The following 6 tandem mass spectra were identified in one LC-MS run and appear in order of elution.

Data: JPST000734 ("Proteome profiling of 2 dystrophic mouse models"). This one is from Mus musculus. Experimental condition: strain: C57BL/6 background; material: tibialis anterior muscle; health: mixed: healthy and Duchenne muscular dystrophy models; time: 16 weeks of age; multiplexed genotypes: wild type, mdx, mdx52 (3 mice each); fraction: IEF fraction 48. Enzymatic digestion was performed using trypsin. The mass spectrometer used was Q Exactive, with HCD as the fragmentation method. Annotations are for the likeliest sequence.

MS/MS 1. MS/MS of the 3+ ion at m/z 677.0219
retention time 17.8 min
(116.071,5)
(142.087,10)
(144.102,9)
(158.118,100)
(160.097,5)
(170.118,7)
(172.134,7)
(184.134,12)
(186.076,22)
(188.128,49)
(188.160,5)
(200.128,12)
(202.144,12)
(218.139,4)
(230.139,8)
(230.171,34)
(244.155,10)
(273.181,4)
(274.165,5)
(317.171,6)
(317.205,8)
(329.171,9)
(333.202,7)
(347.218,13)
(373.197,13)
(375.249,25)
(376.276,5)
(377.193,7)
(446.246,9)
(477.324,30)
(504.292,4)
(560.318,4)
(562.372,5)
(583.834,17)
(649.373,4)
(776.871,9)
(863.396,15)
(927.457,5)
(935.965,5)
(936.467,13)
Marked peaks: 376.276 = y1 +K(+229.16), 477.324 = y2 +T, 649.373 = y4 +GD, 583.834 = y6^2 +C(+57.02)K(+229.16), 317.205 = b1 +(+229.16)-S, 446.246 = b2 +E, 863.396 = b7, 776.871 = b11^2, 230.171 = intact tag
Best match: (+229.16)-SESSGADC(+57.02)K(+229.16)GDTK(+229.16)
Confidence: very high
Modifications: a TMT 6/10/11-plex tag on the N-terminus, carbamidomethylation on C8, a TMT 6/10/11-plex tag on K9 and a TMT 6/10/11-plex tag on K13
Calculated mass: 2028.0402 Da
Neutral mass: 2028.044 Da
Stretches of unproven order: S3-D7, C8-K9, G10-D11

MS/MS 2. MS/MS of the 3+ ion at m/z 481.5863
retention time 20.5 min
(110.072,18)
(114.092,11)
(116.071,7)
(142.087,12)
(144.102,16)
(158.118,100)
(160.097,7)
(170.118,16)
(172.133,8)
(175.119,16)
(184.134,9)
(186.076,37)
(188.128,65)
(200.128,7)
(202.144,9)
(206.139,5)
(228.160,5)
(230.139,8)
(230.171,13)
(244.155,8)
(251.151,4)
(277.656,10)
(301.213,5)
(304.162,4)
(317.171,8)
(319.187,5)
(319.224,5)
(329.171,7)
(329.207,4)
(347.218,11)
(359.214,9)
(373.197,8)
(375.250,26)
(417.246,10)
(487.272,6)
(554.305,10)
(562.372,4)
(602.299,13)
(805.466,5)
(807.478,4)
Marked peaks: 175.119 = y1 +R, 304.162 = y2 +E, 417.246 = y3 +L, 554.305 = y4 +H, 277.656 = y4^2, 359.214 = b1 +(+229.16)-E, 487.272 = b2 +Q, 602.299 = b3 +D, 110.072 = imm. H, 230.171 = intact tag
Best match: (+229.16)-EQDTNAHLER via the M+1 peak
Confidence: high
Modifications: a TMT 6/10/11-plex tag on the N-terminus
Calculated mass: 1440.7160 Da
Neutral mass: 1441.737 Da (M+1 peak)
Stretches of unproven order: T4-A6

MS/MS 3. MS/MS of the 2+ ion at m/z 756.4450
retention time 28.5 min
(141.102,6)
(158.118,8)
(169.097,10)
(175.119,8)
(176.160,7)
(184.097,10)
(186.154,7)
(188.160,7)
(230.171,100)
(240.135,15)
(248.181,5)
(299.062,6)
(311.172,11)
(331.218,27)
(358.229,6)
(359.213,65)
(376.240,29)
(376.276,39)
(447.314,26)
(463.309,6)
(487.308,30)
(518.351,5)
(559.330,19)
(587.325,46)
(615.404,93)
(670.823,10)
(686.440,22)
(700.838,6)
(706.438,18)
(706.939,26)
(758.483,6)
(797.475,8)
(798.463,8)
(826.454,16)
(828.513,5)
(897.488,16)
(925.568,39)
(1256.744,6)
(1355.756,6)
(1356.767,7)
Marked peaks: 376.276 = y1 +K(+229.16), 447.314 = y2 +A, 518.351 = y3 +A, 615.404 = y4 +P, 686.440 = y5 +A, 828.513 = y7 +AA, 925.568 = y8 +P, 359.213 = b1 +(+229.16)-E, 587.325 = b2 +K(+100.02), 826.454 = b5 +PAA, 897.488 = b6 +A, 331.218 = a1, 559.330 = a2, 798.463 = a5, 141.102 = internal PA-28, 169.097 = internal PA, 240.135 = internal PAA, 311.172 = internal PAAA, 230.171 = intact tag
Best match: (+229.16)-EK(+100.02)PAAAPAAK(+229.16)
Confidence: high
Modifications: a TMT 6/10/11-plex tag on the N-terminus, succinylation on K2 and a TMT 6/10/11-plex tag on K10
Calculated mass: 1510.8761 Da
Neutral mass: 1510.875 Da
Stretches of unproven order: none

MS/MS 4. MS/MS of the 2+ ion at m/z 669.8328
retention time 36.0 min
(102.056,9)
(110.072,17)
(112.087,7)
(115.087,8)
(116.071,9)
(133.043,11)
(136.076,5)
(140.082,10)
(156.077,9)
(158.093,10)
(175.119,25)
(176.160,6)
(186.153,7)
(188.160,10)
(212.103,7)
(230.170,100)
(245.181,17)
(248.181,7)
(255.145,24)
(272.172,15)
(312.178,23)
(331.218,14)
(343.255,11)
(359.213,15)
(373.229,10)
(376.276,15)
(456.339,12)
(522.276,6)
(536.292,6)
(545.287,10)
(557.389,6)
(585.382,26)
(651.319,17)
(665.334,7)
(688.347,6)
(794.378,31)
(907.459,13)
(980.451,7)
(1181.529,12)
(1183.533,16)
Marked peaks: 175.119 = y1 +R, 272.172 = y2 +P, 545.287 = y4 +LC(+57.02), 688.347 = y5 +E(+14.02), 980.451 = y7 +YE, 359.213 = b1 +(+229.16)-E, 522.276 = b2 +Y, 651.319 = b3 +E, 794.378 = b4 +E(+14.02), 907.459 = b5 +L, 158.093 = y1-17, 255.145 = y2-17, 331.218 = a1, 102.056 = imm. E, 112.087 = imm. R-17, 133.043 = imm. C(cam), 136.076 = imm. Y, 230.170 = intact tag
Best match: (+229.16)-EYEE(+14.02)LC(+57.02)PR
Confidence: high
Modifications: a TMT 6/10/11-plex tag on the N-terminus, methylation on E4 and carbamidomethylation on C6
Calculated mass: 1337.6488 Da
Neutral mass: 1337.651 Da
Stretches of unproven order: none

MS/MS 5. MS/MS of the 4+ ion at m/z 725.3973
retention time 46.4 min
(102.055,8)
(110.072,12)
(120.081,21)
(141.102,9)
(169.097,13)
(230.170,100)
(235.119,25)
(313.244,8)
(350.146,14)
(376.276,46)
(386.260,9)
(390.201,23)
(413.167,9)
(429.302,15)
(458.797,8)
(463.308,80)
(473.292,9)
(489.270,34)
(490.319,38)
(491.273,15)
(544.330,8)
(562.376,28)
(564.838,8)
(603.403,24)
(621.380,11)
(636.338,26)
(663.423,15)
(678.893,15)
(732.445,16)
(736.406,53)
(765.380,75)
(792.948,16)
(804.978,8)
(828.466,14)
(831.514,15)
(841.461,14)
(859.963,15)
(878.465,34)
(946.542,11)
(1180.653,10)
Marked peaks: 376.276 = y1 +K(+229.16), 490.319 = y2 +N, 603.403 = y3 +I, 732.445 = y4 +E, 831.514 = y5 +V, 946.542 = y6 +D, 1180.653 = y8 +PH, 804.978 = y10^2 +AK(+229.16), 390.201 = b1 +(+229.16)-C(+57.02), 489.270 = b2 +V, 636.338 = b3 +F, 765.380 = b4 +E, 878.465 = b5 +L, 859.963 = b11^2, 473.292 = y2-17, 141.102 = internal PA-28, 169.097 = internal PA, 235.119 = internal PH, 350.146 = internal PHD, 413.167 = internal PAEN(+0.98), 429.302 = internal AK(+229.16), 544.330 = internal N(+0.98)AK(+229.16), 841.461 = internal PAEN(+0.98)AK(+229.16), 102.055 = imm. E, 110.072 = imm. H, 120.081 = imm. F, 230.170 = intact tag
Best match: (+229.16)-C(+57.02)VFELPAEN(+0.98)AK(+229.16)PHDVEINK(+229.16)
Confidence: high
Modifications: a TMT 6/10/11-plex tag on the N-terminus, carbamidomethylation on C1, deamidation on N9, a TMT 6/10/11-plex tag on K11 and a TMT 6/10/11-plex tag on K19
Calculated mass: 2897.5566 Da
Neutral mass: 2897.560 Da
Stretches of unproven order: P6-N9, A10-K11, P12-H13

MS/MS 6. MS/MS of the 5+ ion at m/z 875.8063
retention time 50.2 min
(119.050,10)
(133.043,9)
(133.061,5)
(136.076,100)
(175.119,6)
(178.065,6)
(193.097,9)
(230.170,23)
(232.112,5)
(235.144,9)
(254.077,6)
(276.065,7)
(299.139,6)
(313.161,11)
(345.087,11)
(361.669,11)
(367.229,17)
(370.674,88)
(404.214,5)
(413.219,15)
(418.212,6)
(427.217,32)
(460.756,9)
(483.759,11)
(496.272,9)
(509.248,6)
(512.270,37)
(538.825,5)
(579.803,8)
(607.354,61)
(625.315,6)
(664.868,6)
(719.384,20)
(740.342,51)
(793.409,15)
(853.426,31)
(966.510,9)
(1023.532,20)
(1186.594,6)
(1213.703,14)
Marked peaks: 175.119 = y1 +R, 509.248 = y4 +GYN, 719.384 = y6 +PI, 538.825 = y7^2 +K(+229.16), 1213.703 = y8 +H, 607.354 = y8^2, 664.868 = y9^2 +N(+0.98), 793.409 = y11^2 +PC(+57.02), 367.229 = b1 +(+229.16)-H, 496.272 = b2 +E, 625.315 = b3 +E, 313.161 = b3^2, 740.342 = b4 +D, 370.674 = b4^2, 853.426 = b5 +L, 427.217 = b5^2, 966.510 = b6 +L, 483.759 = b6^2, 1023.532 = b7 +G, 512.270 = b7^2, 1186.594 = b8 +Y, 361.669 = b4-18^2, 418.212 = b5-18^2, 276.065 = internal DC(+57.02), 133.043 = imm. C(cam), 136.076 = imm. Y, 230.170 = intact tag
Best match: (+229.16)-HEEDLLGYYVDC(+57.02)C(+57.02)VAGTNM(+15.99)WEPC(+57.02)N(+0.98)HK(+229.16)PIGYNR via the M+2 peak
Confidence: high
Modifications: a TMT 6/10/11-plex tag on the N-terminus, carbamidomethylation on C12, carbamidomethylation on C13, oxidation on M19, carbamidomethylation on C23, deamidation on N24 and a TMT 6/10/11-plex tag on K26
Calculated mass: 4371.9852 Da
Neutral mass: 4373.995 Da (M+2 peak)
Stretches of unproven order: Y9-E21, P22-C23, P27-I28, G29-N31